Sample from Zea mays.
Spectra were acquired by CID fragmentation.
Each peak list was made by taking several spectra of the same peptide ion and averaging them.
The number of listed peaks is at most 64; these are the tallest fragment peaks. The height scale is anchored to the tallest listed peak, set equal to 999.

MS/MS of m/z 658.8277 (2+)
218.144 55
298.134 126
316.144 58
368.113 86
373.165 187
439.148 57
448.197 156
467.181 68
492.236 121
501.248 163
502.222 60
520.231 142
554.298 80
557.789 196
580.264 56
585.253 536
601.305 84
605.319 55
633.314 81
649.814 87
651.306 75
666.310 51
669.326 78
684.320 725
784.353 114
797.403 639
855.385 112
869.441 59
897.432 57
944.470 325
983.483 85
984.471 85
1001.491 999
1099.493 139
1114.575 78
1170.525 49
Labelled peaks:
218.14,y2+
448.20,y4+
585.25,y5+
684.32,y6+
797.40,y7+
944.47,y8+
1001.49,y9+
501.25,y9++
1114.58,y10+
557.79,y10++
601.31,y11++
316.14,b3+
373.17,b4+
520.23,b5+
633.31,b6+
869.44,b8+
984.47,b9+
1099.49,b10+
1170.53,b11+
666.31,y6-H2O+
983.48,y9-H2O+
298.13,b3-H2O+
502.22,b5-H2O+
492.24,a5+
605.32,a6+
649.81,prec-H2O++
368.11,int(HDD)
439.15,int(HDDA)
467.18,int(VHDD)
ID: DSIGFIVHDDAK, 99%
Modifications: none
Explained intensity: 91%